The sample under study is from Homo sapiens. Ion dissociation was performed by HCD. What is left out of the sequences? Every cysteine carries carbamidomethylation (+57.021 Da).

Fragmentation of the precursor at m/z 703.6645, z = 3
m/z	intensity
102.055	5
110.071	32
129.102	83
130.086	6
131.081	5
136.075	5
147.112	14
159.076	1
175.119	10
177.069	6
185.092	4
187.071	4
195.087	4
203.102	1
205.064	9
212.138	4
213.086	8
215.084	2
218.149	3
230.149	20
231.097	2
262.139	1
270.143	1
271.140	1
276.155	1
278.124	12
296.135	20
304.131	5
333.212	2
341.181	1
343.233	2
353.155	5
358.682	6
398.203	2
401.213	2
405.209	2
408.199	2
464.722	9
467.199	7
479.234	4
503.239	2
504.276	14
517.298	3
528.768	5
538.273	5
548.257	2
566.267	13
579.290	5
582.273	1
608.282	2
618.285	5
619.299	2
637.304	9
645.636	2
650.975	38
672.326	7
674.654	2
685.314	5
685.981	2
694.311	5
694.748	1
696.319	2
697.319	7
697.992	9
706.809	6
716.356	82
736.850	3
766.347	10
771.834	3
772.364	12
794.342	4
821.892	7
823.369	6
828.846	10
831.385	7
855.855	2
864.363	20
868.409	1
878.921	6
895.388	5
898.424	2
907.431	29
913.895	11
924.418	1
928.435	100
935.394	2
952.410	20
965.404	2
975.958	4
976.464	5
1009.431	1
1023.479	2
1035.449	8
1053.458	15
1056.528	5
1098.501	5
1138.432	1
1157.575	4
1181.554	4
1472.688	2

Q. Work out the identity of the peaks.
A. y1 +R at 175.119, y3 +TE at 405.209, y4 +V at 504.276, y5 +D at 619.299, y6 +P at 716.356, y6^2 at 358.682, y7 +D at 831.385, y8 +P at 928.435, y8^2 at 464.722, y9 +K at 1056.528, y9^2 at 528.768, y10 +T at 1157.575, y10^2 at 579.290, y12^2 +GE at 672.326, y13 +E at 1472.688, y13^2 at 736.850, y14^2 +A at 772.364, y15^2 +V at 821.892, y16^2 +N at 878.921, y17^2 +G at 907.431, y18^2 +H at 975.958, y18^3 at 650.975, y19^3 +A at 674.654, b2 +SA at 159.076, b3 +H at 296.135, b4 +G at 353.155, b5 +N at 467.199, b6 +V at 566.267, b7 +A at 637.304, b8 +E at 766.347, b9 +G at 823.369, b10 +E at 952.410, b11 +T at 1053.458, b12 +K at 1181.554, b14^2 +PD at 697.319, y17-H2O^2 at 898.424, b3-H2O at 278.124, b6-H2O at 548.257, b11-H2O at 1035.449, b12-H2O^2 at 582.273, a2 at 131.081, a6 at 538.273, a10 at 924.418, parent-NH3^3 at 697.992, int. PD-CO at 185.092, int. EG at 187.071, int. HG at 195.087, int. ET-CO at 203.102, int. TK-H2O at 212.138, int. PD at 213.086, int. TK at 230.149, int. ET at 231.097, int. GNV at 271.140, int. KPD at 341.181, int. HGNV at 408.199, imm. E at 102.055, imm. H at 110.071, y18^2 iso1 at 976.464

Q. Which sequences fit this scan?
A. SAHGNVAEGETKPDPDVTER
Posterior probability: 0.99